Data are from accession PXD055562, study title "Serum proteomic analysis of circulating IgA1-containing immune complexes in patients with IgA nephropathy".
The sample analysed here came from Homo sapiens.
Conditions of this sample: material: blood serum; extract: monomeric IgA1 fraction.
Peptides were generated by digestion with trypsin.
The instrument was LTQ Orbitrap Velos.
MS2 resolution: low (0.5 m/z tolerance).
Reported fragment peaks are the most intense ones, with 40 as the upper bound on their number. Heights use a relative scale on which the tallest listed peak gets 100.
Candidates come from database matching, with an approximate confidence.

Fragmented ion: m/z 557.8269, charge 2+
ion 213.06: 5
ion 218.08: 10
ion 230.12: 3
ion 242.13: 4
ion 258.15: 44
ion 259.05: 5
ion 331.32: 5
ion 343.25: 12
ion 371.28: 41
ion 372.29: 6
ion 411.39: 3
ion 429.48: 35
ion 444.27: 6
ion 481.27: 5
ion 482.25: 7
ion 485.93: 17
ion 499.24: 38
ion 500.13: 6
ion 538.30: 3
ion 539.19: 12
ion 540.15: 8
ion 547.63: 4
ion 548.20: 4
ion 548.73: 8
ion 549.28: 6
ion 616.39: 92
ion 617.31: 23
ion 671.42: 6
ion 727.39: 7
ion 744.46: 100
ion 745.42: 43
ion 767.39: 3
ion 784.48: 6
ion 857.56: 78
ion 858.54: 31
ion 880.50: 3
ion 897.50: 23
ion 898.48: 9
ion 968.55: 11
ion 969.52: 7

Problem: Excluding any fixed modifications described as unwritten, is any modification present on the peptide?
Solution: No.

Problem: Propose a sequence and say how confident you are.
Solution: EQLIDQKLK, probable

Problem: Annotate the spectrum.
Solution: 230.12 = a(2), 242.13 = y(2)-H2O, 258.15 = b(2), 343.25 = a(3), 371.28 = b(3), 372.29 = b(3) iso1, 429.48 = y(7) 2+, 727.39 = b(6), 744.46 = y(6), 745.42 = y(6) iso1, 857.56 = y(7), 858.54 = y(7) iso1, 968.55 = b(8), 969.52 = b(8) iso1

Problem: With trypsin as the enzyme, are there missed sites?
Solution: Yes, 1; the enzyme did not cut after K7.

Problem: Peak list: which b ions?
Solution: b2, b3, b6 and b8.

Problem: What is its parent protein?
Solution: Laminin subunit gamma-1 (LAMC1, P11047), residues 1297 to 1305.